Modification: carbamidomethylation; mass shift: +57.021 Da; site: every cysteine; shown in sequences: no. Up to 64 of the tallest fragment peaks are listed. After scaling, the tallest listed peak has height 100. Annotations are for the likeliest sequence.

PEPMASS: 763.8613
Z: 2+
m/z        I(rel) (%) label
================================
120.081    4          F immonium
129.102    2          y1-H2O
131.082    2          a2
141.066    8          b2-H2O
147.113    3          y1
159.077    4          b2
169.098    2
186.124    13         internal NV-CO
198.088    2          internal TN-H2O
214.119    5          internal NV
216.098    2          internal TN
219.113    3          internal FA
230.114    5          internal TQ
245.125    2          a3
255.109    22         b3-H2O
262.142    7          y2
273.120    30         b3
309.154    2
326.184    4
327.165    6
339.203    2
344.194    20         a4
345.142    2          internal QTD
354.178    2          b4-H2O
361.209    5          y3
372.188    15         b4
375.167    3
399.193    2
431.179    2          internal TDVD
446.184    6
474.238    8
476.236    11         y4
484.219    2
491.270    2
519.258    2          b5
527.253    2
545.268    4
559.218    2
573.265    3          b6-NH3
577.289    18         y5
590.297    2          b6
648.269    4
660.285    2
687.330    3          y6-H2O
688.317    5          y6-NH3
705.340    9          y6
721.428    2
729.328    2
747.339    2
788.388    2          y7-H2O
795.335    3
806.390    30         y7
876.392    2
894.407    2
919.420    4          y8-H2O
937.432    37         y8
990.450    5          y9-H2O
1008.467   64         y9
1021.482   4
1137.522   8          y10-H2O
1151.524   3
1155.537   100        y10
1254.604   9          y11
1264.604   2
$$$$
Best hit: GTNVFAMTQTDVDK (99%)
PTMs: none | Molecular formula: C64H103N17O24S | Calculated mass: 1525.7083 Da | Mass error: -0.1 ppm | Explained intensity: 86% | Bonds covered: 12 of 13

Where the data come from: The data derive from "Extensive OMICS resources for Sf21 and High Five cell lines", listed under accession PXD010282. Species in the dataset: Spodoptera frugiperda and Trichoplusia ni. Experimental condition: strain: High Five; material: cells; extract: tryptic peptides, high pH reversed-phase prefractionated; method: MaxQuant Andromeda peak list, HCD FTMS. Digestion was done with trypsin. These are deconvoluted peaks, so an ion of higher charge, the precursor included, can appear at its 1+ m/z.